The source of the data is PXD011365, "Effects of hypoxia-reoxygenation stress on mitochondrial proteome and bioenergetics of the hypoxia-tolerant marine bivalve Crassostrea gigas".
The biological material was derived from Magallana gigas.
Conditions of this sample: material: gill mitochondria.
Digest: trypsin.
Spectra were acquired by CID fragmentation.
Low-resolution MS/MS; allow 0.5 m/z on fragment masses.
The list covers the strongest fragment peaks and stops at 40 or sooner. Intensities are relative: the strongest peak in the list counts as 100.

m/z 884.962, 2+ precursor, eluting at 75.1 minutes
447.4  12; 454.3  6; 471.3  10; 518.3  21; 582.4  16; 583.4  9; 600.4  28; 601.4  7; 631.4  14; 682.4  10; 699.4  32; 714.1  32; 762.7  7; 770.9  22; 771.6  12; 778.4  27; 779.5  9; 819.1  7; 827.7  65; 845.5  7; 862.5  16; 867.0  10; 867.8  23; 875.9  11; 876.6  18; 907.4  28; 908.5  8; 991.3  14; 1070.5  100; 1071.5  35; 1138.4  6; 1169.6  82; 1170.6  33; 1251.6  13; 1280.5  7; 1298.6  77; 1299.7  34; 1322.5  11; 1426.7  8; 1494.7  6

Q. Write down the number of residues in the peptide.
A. Number of residues: 16.

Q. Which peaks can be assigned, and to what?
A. 447.4 (y5), 518.3 (y6 +A), 631.4 (y7 +L), 778.4 (y8 +F), 907.4 (y9 +E), 1070.5 (y10 +Y), 1169.6 (y11 +V), 1298.6 (y12 +E), 1426.7 (y13 +K), 714.1 (y13^2+), 770.9 (y14^2+ +N), 827.7 (y15^2+ +L), 471.3 (b4), 600.4 (b5 +E), 699.4 (b6 +V), 862.5 (b7 +Y), 991.3 (b8 +E), 1138.4 (b9 +F), 1251.6 (b10 +L), 1322.5 (b11 +A), 1494.7 (b13 +TA), 1280.5 (y12-H2O), 582.4 (b5-H2O), 682.4 (b6-NH3), 845.5 (b7-NH3), 875.9 (p-H2O^2+), 601.4 (b5 M+1), 779.5 (y8 M+1), 908.5 (y9 M+1), 1071.5 (y10 M+1), 1170.6 (y11 M+1), 1299.7 (y12 M+1)

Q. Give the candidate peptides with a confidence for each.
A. {"DLNKEVYEFLATAGAK": "confident"}

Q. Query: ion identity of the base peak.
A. The ion at m/z 1070.5 is y10, corresponding to the last 10 residues (YEFLATAGAK), charge 1+.